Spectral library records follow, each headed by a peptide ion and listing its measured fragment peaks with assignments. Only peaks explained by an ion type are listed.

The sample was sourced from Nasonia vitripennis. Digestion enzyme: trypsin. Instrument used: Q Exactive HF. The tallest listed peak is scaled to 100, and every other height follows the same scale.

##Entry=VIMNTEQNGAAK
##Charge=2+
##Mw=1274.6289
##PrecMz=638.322
104.053  16 (immonium M);
129.102  24 (y1-H2O);
130.086  7 (y1-NH3);
147.113  14 (y1);
185.165  100 (a2);
200.139  2 (y2-H2O);
201.124  8 (y2-NH3);
213.159  59 (b2);
216.097  2 (int. NT);
217.137  6 (int. IM-CO);
218.096  2 (int. MN-CO);
218.150  7 (y2);
245.131  2 (int. IM);
246.090  12 (int. MN);
289.186  2 (y3);
346.208  6 (y4);
347.139  2 (int. MNT);
457.721  5 (y9-H2O²⁺);
460.251  10 (y5);
523.241  6 (y10-H2O²⁺);
523.738  8 (y10-H2O²⁺ 13C);
571.285  6 (y6-NH3);
588.313  12 (y6);
699.341  2 (y7-H2O);
717.356  15 (y7);
818.399  25 (y8);
914.433  5 (y9-H2O);
915.414  13 (y9-NH3);
932.440  38 (y9);
1045.480  5 (y10-H2O);
1046.461  16 (y10-NH3);
1063.483  61 (y10)
How sure: high, 99%

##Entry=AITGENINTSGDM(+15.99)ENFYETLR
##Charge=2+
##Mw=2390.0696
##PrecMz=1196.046
175.119  33 (y1);
185.128  7 (b2);
200.140  9 (int. NI-CO);
216.097  5 (int. NT);
228.132  6 (int. NI);
244.090  6 (int. EN);
286.175  5 (b3);
288.118  20 (int. TGE);
288.201  16 (y2);
301.113  17 (int. GEN);
325.185  7 (b4-H2O);
389.248  50 (y3);
402.161  34 (int. TGEN);
444.244  8 (a5);
454.225  7 (b5-H2O);
472.237  20 (b5);
518.293  39 (y4);
568.273  9 (b6-H2O);
569.254  38 (b6-NH3);
586.284  38 (b6);
681.359  49 (y5);
682.347  29 (b7-NH3);
699.371  43 (b7);
828.420  27 (y6);
896.445  6 (b9-H2O);
914.455  5 (b9);
942.456  25 (y7);
1071.499  18 (y8);
1218.535  24 (y9);
1269.579  6 (y10-CH4SO);
1326.592  31 (y11-CH4SO);
1333.583  5 (y10);
1390.594  60 (y11);
1477.624  66 (y12);
1578.674  51 (y13);
1628.724  56 (y14-CH4SO);
1674.693  8 (y14-H2O);
1675.686  36 (y14-NH3);
1692.717  100 (y14);
1805.782  9 (y15);
1856.788  13 (b17-NH3)
How sure: high, 99%

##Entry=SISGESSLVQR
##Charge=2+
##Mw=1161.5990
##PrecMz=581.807
84.045  2 (immonium E-H2O);
86.097  35 (immonium L/I);
101.071  1 (immonium Q);
102.055  5 (immonium E);
145.060  6 (int. SG);
159.076  4 (int. GE-CO);
173.128  100 (a2);
175.119  11 (y1);
187.070  2 (int. GE);
201.123  33 (b2);
217.082  1 (int. ES);
228.133  1 (int. VQ);
270.145  1 (b3-H2O);
274.103  6 (int. SGE);
288.155  3 (b3);
303.176  5 (y2);
361.134  2 (int. SGES);
402.246  8 (y3);
515.328  5 (y4);
602.357  8 (y5);
689.391  23 (y6);
818.430  5 (y7);
875.455  18 (y8);
944.478  2 (y9-H2O);
962.488  67 (y9)
How sure: high, 99%

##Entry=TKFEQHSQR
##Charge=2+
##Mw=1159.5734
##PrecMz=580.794
84.081  15 (immonium K-NH3);
175.118  15 (y1);
230.149  40 (b2);
377.220  12 (b3);
390.209  11 (y3);
466.223  40 (y7²⁺);
527.269  10 (y4);
571.791  43 (precursor-H2O²⁺);
655.326  18 (y5);
784.363  43 (y6);
931.434  100 (y7)
How sure: high, 99%

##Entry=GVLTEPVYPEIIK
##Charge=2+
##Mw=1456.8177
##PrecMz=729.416
102.055  2 (immonium E);
129.102  22 (a2);
130.086  4 (y1-NH3);
136.075  10 (immonium Y);
147.112  8 (y1);
157.097  15 (b2);
169.133  8 (int. PV-CO);
187.143  5 (int. LT-CO);
197.128  21 (int. PV);
199.180  6 (int. II-CO);
203.102  4 (int. TE-CO);
213.087  3 (int. TE-H2O);
215.139  12 (int. LT);
227.102  3 (int. EP);
227.175  3 (int. II);
231.096  6 (int. TE);
243.133  4 (int. EI);
260.196  5 (y2);
270.180  14 (b3);
326.170  7 (int. EPV);
340.187  8 (int. PEI);
344.181  3 (int. LTE);
353.218  14 (b4-H2O);
360.192  6 (int. PVY);
371.229  11 (b4);
373.281  2 (y3);
453.269  4 (int. PEII);
472.278  3 (a5);
479.782  15 (y8²⁺);
482.259  11 (b5-H2O);
500.270  4 (b5);
586.284  3 (int. PVYPE);
599.375  34 (y5);
699.371  11 (int. PVYPEI);
762.438  17 (y6);
861.500  5 (y7);
958.557  100 (y8);
1069.592  4 (y9-H2O);
1087.604  12 (y9);
1188.652  15 (y10);
1301.744  1 (y11)
How sure: high, 99%

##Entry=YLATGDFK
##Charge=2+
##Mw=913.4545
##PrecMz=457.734
74.061  7 (immonium T);
84.081  13 (immonium K-NH3);
86.097  50 (immonium L/I);
88.040  1 (immonium D);
120.081  20 (immonium F);
129.102  24 (y1-H2O);
130.086  13 (y1-NH3);
136.076  100 (immonium Y);
145.097  6 (int. AT-CO);
147.112  25 (y1);
157.134  5 (int. LA-CO);
159.076  1 (int. TG);
173.091  6 (int. AT);
185.129  4 (int. LA);
249.159  44 (a2);
274.101  1 (int. TGD);
277.154  10 (b2);
294.180  14 (y2);
345.142  3 (int. ATGD);
409.208  1 (y3);
466.229  3 (y4);
567.277  5 (y5);
620.304  3 (y6-H2O);
638.313  28 (y6);
751.395  4 (y7)
How sure: high, 99%